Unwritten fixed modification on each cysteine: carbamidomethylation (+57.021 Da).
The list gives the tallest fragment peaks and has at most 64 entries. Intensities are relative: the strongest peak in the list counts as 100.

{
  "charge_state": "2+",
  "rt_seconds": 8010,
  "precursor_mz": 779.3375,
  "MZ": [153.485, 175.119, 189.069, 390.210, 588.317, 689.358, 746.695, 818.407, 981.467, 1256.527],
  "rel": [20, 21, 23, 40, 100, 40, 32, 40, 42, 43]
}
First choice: MGLDCYETPTGWK [firm]
Theoretical neutral mass: 1556.6640 Da
Error: -2.2 ppm
Matched intensity: 82%
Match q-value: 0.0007
Precursor neutral mass: 1556.660 Da
Order taken from the database: M1-G2, D4-C5, P9-T10, G11-K13
Explained peaks: 189.069 b2 | 390.210 y3 | 588.317 y5 | 689.358 y6 | 818.407 y7 | 981.467 y8 | 1256.527 y10

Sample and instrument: The sample: organism: Trichodesmium; material: colonies of mixed morphology; setting: open ocean surface, subtropical Atlantic; extract: SDS protein extract, tryptic digest. Digested with trypsin. The mass spectrometer used for acquisition was Q Exactive HF.